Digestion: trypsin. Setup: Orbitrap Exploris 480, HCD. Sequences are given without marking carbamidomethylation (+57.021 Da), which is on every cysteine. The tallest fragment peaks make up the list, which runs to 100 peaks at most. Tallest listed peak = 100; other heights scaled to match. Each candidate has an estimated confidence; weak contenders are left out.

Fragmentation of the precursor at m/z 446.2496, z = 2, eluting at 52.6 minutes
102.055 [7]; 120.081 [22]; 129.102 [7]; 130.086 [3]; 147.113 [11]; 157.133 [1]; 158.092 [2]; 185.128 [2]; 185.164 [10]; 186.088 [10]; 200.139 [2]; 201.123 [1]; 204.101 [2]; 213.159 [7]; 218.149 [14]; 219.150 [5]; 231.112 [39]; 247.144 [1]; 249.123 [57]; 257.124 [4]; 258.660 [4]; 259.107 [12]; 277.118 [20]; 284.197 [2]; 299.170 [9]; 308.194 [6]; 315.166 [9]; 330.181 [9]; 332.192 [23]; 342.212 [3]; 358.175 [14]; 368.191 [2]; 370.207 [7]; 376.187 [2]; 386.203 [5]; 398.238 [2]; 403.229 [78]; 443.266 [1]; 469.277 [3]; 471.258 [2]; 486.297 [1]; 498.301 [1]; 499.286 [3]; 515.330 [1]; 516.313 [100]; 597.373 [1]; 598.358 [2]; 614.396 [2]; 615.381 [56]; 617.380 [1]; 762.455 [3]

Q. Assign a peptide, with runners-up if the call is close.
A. EFVLANAK (99%)

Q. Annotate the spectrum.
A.
a1: 102.055
Imm-F: 120.081
y1-H2O: 129.102
y1-NH3: 130.086
y1: 147.113
internal LA-CO: 157.133
internal AN-CO: 158.092
internal LA: 185.128
internal VL-CO: 185.164
internal AN: 186.088
y2-H2O: 200.139
y2-NH3: 201.123
internal VL: 213.159
y2: 218.149
internal FV-CO: 219.150
internal FV: 247.144
a2: 249.123
internal ANA: 257.124
y5 2+: 258.660
b2-H2O: 259.107
b2: 277.118
internal VLA: 284.197
internal LAN: 299.170
y6 2+: 308.194
y3-NH3: 315.166
y3: 332.192
b3-H2O: 358.175
internal LANA: 370.207
b3: 376.187
y4-NH3: 386.203
internal VLAN: 398.238
y4: 403.229
b4-H2O: 471.258
y5-NH3: 499.286
y5: 516.313
y6-NH3: 598.358
y6: 615.381
y7: 762.455